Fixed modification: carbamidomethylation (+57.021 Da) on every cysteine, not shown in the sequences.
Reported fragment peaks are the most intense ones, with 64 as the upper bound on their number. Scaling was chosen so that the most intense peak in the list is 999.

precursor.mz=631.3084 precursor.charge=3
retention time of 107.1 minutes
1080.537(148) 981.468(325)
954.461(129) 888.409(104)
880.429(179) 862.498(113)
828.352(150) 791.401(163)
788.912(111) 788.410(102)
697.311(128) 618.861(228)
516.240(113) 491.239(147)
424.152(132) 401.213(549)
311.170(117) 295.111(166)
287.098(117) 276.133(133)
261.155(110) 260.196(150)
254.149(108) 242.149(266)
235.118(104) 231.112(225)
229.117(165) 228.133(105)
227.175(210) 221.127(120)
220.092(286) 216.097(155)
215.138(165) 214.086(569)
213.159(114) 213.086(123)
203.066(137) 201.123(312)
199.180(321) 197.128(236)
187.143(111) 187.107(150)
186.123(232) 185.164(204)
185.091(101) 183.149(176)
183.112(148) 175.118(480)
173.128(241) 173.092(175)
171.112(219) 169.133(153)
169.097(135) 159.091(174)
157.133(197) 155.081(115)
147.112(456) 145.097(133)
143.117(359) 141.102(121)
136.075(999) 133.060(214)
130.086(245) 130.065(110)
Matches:
1) FM(+15.99)EFQLVTGGLHDPER | 90%
PTMs: oxidation on M2; Formula: C84H126N22O26S; Precursor error: +5.2 ppm; Bond coverage: 8 of 15; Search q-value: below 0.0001; Protein: Desmoplakin b (LOC115591463, A0A671W225); Precursor neutral mass: 1890.903 Da; Order not shown by the fragments: F1-M2, F4-L6, G9-H12, P14-E15
Identified fragments: y1 = 175.12, b2-CH4SO = 231.11, b2 = 295.11, y3 = 401.21, b3 = 424.15, y9²⁺ = 491.24, y4 = 516.24, y8 = 880.43, y9 = 981.47, y10 = 1080.54
Likely interfering peptide: HPVSLEQYLMEGSYNK (3+, m/z 632.30): y1 = 147.11, b2 = 235.12, y2 = 261.16, y6 = 697.31, b7 = 791.40, y7 = 828.35, b8 = 954.46

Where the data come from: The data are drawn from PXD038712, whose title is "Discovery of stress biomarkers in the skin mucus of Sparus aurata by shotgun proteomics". Organism(s): Sparus aurata. The proteins were cleaved with trypsin. The experiment used Q Exactive as its mass spectrometer.